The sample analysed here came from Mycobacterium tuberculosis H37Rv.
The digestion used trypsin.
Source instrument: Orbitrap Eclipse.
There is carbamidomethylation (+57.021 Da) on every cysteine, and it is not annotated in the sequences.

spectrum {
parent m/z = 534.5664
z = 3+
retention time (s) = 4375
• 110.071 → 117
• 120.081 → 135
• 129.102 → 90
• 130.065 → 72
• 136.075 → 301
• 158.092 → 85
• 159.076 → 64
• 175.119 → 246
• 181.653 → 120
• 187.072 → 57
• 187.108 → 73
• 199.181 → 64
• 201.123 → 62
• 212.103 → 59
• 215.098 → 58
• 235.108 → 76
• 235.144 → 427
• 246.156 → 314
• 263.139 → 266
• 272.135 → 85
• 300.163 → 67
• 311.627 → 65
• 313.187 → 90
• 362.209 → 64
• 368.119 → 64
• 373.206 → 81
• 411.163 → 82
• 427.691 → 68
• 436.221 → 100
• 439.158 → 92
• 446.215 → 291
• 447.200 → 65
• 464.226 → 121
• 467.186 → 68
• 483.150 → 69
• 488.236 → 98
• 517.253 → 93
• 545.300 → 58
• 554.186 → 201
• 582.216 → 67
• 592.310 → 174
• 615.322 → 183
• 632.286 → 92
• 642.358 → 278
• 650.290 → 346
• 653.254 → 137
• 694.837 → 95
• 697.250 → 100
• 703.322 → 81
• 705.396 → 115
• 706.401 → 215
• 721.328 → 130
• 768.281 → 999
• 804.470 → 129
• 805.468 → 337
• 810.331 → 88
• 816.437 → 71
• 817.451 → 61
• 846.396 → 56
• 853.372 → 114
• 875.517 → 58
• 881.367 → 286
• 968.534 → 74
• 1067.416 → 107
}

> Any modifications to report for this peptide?
The answer is yes: dioxidation on W12.

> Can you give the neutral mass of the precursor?
By the relation M = (m/z − 1.00728) × 3, M is 1600.677 Da.

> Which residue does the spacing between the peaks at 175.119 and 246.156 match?
gap=71.037; residue=alanine (A); residue mass=71.037

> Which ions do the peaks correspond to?
110.071  imm. H
158.092  y1-17
159.076  a2
175.119  y1
187.072  b2
246.156  y2
368.119  internal DDH
411.163  a4
439.158  b4
446.215  y3-18
447.200  y3-17
464.226  y3
467.186  internal DHDV
483.150  internal DDHD
517.253  y4-18
554.186  b5
632.286  y5-18
650.290  y5
653.254  b6
703.322  y6-18
721.328  y6
768.281  b7
853.372  a8
881.367  b8

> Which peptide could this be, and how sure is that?
ADDHDVDLADAW(diox)AR
ID confidence: 90%
Could also be: none close